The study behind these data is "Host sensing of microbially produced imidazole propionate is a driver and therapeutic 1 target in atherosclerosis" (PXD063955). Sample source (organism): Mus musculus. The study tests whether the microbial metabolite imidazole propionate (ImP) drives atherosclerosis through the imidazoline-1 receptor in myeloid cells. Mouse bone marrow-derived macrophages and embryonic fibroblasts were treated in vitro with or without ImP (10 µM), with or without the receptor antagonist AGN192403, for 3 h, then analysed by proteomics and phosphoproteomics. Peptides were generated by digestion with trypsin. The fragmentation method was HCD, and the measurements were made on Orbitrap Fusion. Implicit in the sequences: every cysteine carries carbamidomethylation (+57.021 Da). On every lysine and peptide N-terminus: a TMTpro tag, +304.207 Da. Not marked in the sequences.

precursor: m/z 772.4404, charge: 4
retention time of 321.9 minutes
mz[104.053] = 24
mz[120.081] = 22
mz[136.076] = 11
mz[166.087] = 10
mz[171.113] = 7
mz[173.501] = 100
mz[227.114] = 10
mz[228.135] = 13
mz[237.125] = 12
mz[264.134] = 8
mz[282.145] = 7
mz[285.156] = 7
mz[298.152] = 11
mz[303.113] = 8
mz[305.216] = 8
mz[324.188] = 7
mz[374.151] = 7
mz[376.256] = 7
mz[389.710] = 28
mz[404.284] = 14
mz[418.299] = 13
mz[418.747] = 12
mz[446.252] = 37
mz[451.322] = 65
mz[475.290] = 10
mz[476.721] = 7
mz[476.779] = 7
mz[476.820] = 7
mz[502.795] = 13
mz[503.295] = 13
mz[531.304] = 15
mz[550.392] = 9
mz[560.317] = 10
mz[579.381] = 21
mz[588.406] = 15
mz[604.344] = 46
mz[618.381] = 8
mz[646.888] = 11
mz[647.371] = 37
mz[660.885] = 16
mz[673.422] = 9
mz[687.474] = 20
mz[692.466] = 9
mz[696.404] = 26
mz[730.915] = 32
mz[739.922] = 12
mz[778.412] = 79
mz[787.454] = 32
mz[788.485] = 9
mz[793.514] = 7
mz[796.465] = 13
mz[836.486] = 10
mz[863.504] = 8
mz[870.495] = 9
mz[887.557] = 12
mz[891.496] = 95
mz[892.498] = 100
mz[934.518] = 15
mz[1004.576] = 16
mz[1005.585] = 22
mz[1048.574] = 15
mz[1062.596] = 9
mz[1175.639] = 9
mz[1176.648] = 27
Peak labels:
120.081,immonium F
305.216,intact tag
418.299,b1
451.322,y1
579.381,y2
588.406,b3
604.344,b9++
660.885,b10++
687.474,b4
692.466,y3
696.404,b11++
730.915,b12-H2O++
739.922,b12++
787.454,b13-H2O++
793.514,y4
796.465,b13++
934.518,b15++
1048.574,b17++
What it could be:
- LVAVPHGNDIASLFELDPTTLQK - 0.99
Chemical formula: C128[13C]14H230N30[15N]4O41; Calculated mass: 3085.7309 Da; Precursor error: +0.5 ppm; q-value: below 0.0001; From protein: Inositol 1,4,5-trisphosphate-gated calcium channel ITPR3 (Itpr3, P70227); Species: Mus musculus; Measured neutral mass: 3085.732 Da